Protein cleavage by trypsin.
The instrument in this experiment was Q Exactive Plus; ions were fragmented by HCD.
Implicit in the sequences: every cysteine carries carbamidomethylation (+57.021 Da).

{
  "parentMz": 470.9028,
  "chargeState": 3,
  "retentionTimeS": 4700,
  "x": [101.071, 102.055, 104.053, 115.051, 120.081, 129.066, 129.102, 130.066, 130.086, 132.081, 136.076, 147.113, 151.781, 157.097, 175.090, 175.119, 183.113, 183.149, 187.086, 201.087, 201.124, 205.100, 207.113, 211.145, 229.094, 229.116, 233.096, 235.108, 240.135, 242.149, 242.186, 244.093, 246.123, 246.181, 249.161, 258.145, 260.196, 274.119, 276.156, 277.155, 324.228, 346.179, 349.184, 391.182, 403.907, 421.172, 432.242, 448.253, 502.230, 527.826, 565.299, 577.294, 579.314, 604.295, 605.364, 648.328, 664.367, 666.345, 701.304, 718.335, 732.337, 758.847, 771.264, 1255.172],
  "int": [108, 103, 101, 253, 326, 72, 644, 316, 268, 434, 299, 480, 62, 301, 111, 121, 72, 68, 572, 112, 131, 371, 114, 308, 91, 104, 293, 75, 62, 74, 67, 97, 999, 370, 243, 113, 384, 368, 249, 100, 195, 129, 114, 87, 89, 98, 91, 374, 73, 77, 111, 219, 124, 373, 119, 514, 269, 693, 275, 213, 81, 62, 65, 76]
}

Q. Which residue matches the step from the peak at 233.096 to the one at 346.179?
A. Between the peaks lies a gap of 113.083, matching leucine or isoleucine (L/I), for which the residue mass is 113.084.

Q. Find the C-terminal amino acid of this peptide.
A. Residue: lysine (K).

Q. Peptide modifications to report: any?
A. No modifications to list.

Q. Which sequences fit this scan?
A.
#1 TMLYAINGGVDEK, 0.99

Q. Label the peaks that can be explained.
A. y(1)-H2O+ (129.10) | y(3)-H2O++ (187.09) | y(1)+ (147.11) | y(6)+ (604.30) | a(2)+ (205.10) | y(2)-NH3++ (130.07) | Y immonium (136.08) | b(2)+ (233.10) | y(7)-NH3+ (701.30) | y(1)-NH3+ (130.09) | y(2)+ (276.16) | y(7)+ (718.34) | b(3)+ (346.18) | y(2)-H2O+ (258.15) | E immonium (102.06) | M immonium (104.05) | int. NGG (229.09) | y(3)+ (391.18)

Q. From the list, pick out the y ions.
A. y1, y2, y3, y6 and y7.

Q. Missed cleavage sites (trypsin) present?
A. No, none.

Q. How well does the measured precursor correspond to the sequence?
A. Expected m/z 470.9026; deviation +0.4 ppm.

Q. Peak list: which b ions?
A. b2 and b3.